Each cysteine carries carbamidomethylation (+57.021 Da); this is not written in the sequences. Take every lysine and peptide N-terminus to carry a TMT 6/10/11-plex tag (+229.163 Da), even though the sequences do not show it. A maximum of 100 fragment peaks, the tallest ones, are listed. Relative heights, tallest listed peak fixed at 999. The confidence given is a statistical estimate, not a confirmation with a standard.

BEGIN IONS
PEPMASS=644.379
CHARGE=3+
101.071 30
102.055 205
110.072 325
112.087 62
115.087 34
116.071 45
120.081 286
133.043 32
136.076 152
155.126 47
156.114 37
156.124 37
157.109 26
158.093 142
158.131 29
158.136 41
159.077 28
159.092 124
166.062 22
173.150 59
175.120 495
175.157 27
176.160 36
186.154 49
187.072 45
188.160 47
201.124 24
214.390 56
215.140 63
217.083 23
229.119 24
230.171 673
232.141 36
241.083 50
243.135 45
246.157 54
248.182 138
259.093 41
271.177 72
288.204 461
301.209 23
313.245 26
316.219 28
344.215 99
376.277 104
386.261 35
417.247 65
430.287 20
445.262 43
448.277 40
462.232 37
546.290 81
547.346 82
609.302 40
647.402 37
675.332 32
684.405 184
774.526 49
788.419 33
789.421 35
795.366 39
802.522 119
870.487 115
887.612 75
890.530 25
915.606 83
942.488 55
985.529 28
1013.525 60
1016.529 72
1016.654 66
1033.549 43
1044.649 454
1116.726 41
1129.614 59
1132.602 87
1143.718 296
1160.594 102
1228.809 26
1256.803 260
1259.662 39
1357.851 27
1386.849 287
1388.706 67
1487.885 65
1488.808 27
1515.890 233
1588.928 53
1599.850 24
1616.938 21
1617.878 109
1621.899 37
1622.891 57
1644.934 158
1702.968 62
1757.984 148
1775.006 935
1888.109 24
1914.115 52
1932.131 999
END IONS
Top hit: NTKIEVLEEELR 0.99
Modified residues: only the fixed ones
Intensity explained: 38%
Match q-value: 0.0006
From protein: Desmoplakin (DSP, P15924)
Residues: 1031-1042
Protein's organism: Homo sapiens
Residues whose order the peaks leave open: none
Labelled peaks: y1 175.12, y2 288.20, y3 417.25, y4 546.29, y5 675.33, y6 788.42, y8 1016.53, y9 1129.61, b1 344.22, b2 445.26, b3 802.52, b4 915.61, b5 1044.65, b6 1143.72, b7 1256.80, y1-H2O 157.11, y1-NH3 158.09, y2-NH3 271.18, a1 316.22, a3 774.53, a4 887.61, a5 1016.65, a7 1228.81, imm. E 102.06, imm. R-NH3 112.09, intact tag 230.17

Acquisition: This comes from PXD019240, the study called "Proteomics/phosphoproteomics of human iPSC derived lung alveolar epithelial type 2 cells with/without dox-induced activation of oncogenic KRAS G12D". The sample was obtained from Homo sapiens. Sample details: strain: iPSC line with NKX2-1 GFP and SFTPC tdTomato reporters; material: iPSC-derived alveolar epithelial type 2 cells; genotype: doxycycline-inducible KRAS G12D in AAVS1; extract: whole proteome; tmt mix: doxycycline vs vehicle. Proteolysis was carried out with trypsin. The measurements were made on Q Exactive HF-X. Fragment m/z values are singly charged equivalents where a charge could be assigned, and as recorded otherwise.